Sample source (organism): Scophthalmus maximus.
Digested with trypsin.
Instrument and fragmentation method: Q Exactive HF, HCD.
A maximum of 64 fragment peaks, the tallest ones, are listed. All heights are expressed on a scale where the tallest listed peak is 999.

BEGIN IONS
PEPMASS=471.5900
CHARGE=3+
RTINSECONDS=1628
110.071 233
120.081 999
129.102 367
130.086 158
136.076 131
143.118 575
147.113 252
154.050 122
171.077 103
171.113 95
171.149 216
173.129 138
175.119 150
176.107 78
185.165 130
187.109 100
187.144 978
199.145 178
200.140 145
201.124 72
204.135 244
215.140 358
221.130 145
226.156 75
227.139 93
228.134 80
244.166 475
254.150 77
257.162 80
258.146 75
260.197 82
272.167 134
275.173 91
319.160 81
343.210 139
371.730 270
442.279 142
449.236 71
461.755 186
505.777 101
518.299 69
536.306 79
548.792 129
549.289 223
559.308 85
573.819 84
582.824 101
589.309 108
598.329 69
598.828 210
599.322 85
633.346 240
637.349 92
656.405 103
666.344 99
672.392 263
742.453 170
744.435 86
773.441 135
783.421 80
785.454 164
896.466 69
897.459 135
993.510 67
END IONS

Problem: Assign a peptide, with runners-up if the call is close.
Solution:
1. FTELHETLVAPR [0.99]

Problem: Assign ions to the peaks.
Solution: 110.071 is H immonium, 120.081 is F immonium, 175.119 is y1, 221.130 is a2, 272.167 is y2, 343.210 is y3, 442.279 is y4, 461.755 is y8^2+, 518.299 is y9^2+, 573.819 is y10-H2O^2+, 582.824 is y10^2+, 633.346 is y11^2+, 656.405 is y6, 785.454 is y7

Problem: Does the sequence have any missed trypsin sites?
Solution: The peptide contains none.

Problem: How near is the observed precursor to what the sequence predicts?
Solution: Calculation gives m/z 471.5893, hence an error of +1.6 ppm.

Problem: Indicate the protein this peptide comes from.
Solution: Myogenesis-regulating glycosidase (LOC118313452, A0A2U9BT23), residues 594 to 605; number of other genes with the same peptide: 1.

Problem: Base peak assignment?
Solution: You are looking at F immonium at m/z 120.081, which corresponds to the immonium ion of phenylalanine.